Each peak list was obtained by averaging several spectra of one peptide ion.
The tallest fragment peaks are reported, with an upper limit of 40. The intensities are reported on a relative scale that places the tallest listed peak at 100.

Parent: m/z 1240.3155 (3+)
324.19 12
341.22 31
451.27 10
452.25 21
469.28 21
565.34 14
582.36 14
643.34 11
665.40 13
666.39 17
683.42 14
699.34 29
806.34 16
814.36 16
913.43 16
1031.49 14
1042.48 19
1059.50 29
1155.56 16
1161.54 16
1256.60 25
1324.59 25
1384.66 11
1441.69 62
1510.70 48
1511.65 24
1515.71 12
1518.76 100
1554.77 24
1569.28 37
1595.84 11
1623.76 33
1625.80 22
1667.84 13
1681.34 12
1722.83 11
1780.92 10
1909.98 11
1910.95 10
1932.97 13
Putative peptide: QVIQLTPQEDESTLKVELLIGQTLEVDC[+57.0215]NLHR
Certainty: 99%
Calculated monoisotopic mass: 3717.9247 Da
From protein: Ecotin (eco, P23827)
Taxon: Escherichia coli
Peaks accounted for: 699.34 (y5); 814.36 (y6); 913.43 (y7); 1042.48 (y8); 1155.56 (y9); 1256.60 (y10); 1384.66 (y11); 1441.69 (y12); 1554.77 (y13); 1667.84 (y14); 1909.98 (y16); 1518.76 (y26^2+); 1569.28 (y27^2+); 341.22 (b3); 469.28 (b4); 582.36 (b5); 683.42 (b6); 1681.34 (y29-17^2+); 324.19 (b3-17); 451.27 (b4-18); 452.25 (b4-17); 565.34 (b5-17); 665.40 (b6-18); 666.39 (b6-17)

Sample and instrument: The sample material stems from Escherichia coli. How were the ions fragmented? By HCD.